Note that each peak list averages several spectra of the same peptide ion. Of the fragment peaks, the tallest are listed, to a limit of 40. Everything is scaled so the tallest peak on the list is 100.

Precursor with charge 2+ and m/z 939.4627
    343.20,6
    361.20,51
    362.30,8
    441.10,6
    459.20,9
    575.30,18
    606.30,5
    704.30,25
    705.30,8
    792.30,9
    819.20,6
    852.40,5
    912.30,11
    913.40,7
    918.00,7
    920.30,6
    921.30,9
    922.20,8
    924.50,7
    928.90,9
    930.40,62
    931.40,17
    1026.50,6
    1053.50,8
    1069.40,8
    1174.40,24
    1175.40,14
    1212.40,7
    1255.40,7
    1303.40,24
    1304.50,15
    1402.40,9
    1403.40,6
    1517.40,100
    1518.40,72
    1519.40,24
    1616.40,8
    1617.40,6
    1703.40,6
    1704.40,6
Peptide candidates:
1. Q(-17.03)LSFFWRPEEVDVSR (prob. 99%)
Mods: cyclisation to pyroglutamate on Q1 | Elemental formula: C87H124N22O25 | Theoretical neutral mass: 1876.9108 Da | From protein: Ribonucleoside-diphosphate reductase 1 subunit beta (nrdB, P69924) | Location: 44-58 | Residues whose order the peaks leave open: Q1-F4, R7-E9, V13-S14
Peak assignments: y3 +VSR (361.20), y5 +VD (575.30), y6 +E (704.30), b4 (459.20), b5 +F (606.30), b6 +W (792.30), b9 +RPE (1174.40), b10 +E (1303.40), b11 +V (1402.40), b12 +D (1517.40), b14^2+ +VS (852.40), y3-18 (343.20), y8-18 (912.30), y9-17 (1069.40), y10-17 (1255.40), b4-18 (441.10), a7 (920.30), y3 iso1 (362.30), y6 iso1 (705.30), b9 iso1 (1175.40), b10 iso1 (1304.50), b11 iso1 (1403.40), b12 iso1 (1518.40)

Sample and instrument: Derived from Escherichia coli. Fragmentation method: CID. Expect fragment mass errors of up to 0.5 m/z.